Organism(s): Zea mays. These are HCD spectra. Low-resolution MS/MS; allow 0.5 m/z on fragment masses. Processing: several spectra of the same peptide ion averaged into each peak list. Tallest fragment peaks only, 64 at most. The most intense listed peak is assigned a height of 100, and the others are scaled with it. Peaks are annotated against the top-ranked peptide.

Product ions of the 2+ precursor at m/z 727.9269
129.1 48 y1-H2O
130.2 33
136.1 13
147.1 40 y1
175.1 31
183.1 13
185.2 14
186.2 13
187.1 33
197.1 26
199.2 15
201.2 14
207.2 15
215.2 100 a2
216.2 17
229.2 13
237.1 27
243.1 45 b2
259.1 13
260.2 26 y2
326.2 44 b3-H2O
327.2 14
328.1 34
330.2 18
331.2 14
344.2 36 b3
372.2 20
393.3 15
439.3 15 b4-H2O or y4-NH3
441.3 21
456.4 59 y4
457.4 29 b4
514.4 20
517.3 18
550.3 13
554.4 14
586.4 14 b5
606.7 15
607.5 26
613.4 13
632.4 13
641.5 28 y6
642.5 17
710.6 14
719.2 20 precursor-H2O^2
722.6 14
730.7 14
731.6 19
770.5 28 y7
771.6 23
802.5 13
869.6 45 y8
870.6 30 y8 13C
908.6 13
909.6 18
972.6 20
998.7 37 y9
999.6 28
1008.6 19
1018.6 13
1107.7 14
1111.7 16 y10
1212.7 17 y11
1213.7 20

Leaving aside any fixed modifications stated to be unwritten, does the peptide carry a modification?
None to report.

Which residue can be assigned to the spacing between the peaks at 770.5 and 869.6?
Gap: 99.1 | Match: valine (V) | Residue mass: 99.1

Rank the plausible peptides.
EITLEVEGKPVLK
Assignment confidence: firm
Runners-up: nothing close

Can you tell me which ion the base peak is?
You are looking at a2 at m/z 215.2, which corresponds to the first 2 residues (EI), charge 1+, minus CO.